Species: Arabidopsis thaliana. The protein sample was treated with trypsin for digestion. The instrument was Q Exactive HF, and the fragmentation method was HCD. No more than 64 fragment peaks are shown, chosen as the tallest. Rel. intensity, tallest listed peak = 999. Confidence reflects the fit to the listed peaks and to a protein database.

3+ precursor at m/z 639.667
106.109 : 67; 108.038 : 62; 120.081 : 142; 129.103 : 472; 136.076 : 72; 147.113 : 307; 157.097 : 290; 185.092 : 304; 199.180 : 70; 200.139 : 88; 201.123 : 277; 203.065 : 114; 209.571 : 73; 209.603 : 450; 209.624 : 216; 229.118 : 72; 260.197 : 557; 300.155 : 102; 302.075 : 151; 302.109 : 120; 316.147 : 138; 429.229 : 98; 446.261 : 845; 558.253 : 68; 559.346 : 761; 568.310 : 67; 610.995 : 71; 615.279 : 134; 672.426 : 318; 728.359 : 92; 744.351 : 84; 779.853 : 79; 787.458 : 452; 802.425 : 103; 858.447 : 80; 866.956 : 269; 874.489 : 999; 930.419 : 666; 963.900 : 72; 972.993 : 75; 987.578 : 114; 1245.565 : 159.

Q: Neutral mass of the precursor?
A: 1915.979 Da; that is (m/z − 1.00728) times 3.

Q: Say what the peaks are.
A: y_1 at 147.113, y_2 at 260.197, y_4 at 446.261, y_5 at 559.346, y_6 at 672.426, y_7 at 787.458, y_8 at 874.489, y_9 at 987.578, b_2 at 200.139, b_5 at 558.253, b_6 at 615.279, b_7 at 728.359, b_9 at 930.419, b_12 at 1245.565, y_1-H2O at 129.103, internal LS at 201.123, internal SD at 203.065, internal DL at 229.118, internal LGE at 300.155

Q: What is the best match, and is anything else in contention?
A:
1. AKQDDGLSDLSDILGELK, 0.99

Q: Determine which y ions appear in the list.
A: y1, y2, y4, y5, y6, y7, y8 and y9.

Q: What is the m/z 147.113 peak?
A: The signal at m/z 147.113 corresponds to y_1, namely the last residue (K), charge 1+.

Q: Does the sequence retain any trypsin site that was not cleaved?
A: 1, located after K2.

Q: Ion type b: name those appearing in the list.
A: b2, b5, b6, b7, b9 and b12.